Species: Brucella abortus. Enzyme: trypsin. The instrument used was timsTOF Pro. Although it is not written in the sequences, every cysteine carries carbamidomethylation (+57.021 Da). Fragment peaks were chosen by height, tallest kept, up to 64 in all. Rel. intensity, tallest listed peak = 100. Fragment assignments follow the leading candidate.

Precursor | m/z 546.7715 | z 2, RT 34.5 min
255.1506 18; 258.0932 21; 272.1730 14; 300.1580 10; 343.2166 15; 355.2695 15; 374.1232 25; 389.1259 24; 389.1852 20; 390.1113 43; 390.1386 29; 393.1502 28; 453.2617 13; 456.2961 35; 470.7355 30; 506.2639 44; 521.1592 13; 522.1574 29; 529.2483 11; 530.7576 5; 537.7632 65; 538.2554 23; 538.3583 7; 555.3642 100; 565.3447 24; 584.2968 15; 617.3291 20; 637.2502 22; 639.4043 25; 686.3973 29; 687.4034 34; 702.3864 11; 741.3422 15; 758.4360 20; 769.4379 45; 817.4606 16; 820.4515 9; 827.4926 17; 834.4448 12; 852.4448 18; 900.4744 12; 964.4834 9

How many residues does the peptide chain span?
The peptide is 9 residues long.

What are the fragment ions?
y2 +PR	272.1730
y4 +LA	456.2961
y5 +V	555.3642
y8 +M(ox)MM	964.4834
b5	637.2502
b2-H2O	258.0932
b4-NH3	521.1592
p-H2O²⁺	537.7632
p-NH3²⁺	538.2554

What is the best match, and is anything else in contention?
QM(ox)MMVLAPR
Certainty: probable
Runners-up: QMM(ox)MVLAPR, unlikely
Positional isomers that this scan does not fully resolve.

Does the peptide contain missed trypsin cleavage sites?
There are none.

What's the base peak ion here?
The signal at m/z 555.3642 corresponds to y5, namely the last 5 residues (VLAPR), charge 1+.

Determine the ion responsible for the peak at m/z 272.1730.
mz=272.1730; ion=y2; description=the last 2 residues (PR), charge 1+